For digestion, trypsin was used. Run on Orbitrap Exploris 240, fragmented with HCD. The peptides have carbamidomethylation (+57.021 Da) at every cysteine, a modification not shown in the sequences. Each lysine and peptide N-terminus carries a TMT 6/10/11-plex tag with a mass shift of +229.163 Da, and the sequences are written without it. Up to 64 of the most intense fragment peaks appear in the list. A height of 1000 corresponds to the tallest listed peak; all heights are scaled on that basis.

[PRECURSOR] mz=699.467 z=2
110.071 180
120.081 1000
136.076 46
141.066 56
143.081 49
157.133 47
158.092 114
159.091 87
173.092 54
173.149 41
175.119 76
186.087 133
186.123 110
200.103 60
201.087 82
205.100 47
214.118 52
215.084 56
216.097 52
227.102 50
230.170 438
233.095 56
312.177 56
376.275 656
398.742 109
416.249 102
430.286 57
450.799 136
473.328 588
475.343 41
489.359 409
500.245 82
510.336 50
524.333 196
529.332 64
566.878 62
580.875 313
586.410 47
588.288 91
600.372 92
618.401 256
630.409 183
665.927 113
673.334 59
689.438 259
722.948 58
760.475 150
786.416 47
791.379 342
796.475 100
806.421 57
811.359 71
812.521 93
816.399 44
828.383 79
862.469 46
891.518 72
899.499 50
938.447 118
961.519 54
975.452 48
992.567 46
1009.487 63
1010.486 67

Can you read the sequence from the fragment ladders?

Precursor at m/z 699.467 and 2+, hence neutral mass 1396.919 Da.

From a start of water plus a proton (19.018), the y ions read from the C-terminal end:
y1 376.275: +357.257 = K(+229.16)
y2 473.328: +97.053 = P
y3 586.410: +113.082 = L/I
Step from the last y ion to MH+: 811.52 = a gap that this step does not resolve

b series, N-terminal residue first, counted from a proton (1.007):
b1 416.249: +415.242 = W with the terminal +229.16
b2 529.332: +113.083 = L/I
b3 600.372: +71.040 = A
b5 812.521: +212.149 = possibly L/I + V (order not shown)
From: last b ion; to: whole peptide (MH+ - H2O); difference: 567.40 = a gap that this step does not resolve

These singly charged ions give only part of the sequence: WLA[212.149 Da]LPK. Read L as L or I.

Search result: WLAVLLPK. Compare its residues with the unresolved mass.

The gap of 212.149 is VL, calculated 212.152.
Total: 1396.921 Da calculated, 1396.919 Da from the precursor.

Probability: 99%
Identified fragments:
159.091 imm(W)
230.170 whole tag
376.275 y1
416.249 b1
473.328 y2
529.332 b2
586.410 y3
600.372 b3
812.521 b5